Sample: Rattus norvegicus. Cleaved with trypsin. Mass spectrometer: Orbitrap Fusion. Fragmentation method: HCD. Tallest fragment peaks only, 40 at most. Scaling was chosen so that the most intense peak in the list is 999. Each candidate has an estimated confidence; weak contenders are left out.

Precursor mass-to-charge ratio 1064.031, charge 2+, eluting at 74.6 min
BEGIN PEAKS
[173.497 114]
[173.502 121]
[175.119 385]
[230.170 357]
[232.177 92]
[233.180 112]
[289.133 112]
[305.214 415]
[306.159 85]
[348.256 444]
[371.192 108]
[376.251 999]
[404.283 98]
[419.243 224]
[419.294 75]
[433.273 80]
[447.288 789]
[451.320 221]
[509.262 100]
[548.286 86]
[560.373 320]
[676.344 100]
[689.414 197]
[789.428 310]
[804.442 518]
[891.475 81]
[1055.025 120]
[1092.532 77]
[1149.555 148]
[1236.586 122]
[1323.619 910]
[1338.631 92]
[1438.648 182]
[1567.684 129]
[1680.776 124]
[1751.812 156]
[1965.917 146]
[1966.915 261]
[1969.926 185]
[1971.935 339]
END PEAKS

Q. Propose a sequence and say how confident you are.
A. [TMTpro]-AALEDSSGSSELQEIMR
Conf.: very high, 99%

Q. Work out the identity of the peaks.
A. y1 175.119, y2 306.159, y3 419.243, y4 548.286, y5 676.344, y6 789.428, y9 1092.532, y10 1149.555, y11 1236.586, y12 1323.619, y13 1438.648, y14 1567.684, y15 1680.776, y16 1751.812, b1 376.251, b2 447.288, b3 560.373, b4 689.414, b5 804.442, b6 891.475, b11 1338.631, y2-NH3 289.133, a1 348.256, a2 419.294, precursor-H2O 2+ 1055.025, internal ELQ 371.192, tag ion 305.214

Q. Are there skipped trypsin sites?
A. It has none.

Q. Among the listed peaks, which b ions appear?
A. b1, b2, b3, b4, b5, b6 and b11.

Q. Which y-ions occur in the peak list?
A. y1, y2, y3, y4, y5, y6, y9, y10, y11, y12, y13, y14, y15 and y16.

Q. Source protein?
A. Epidermal growth factor receptor kinase substrate 8 (Eps8, F1M3L7), residues 782 to 798 (other genes whose proteins hold it: 1).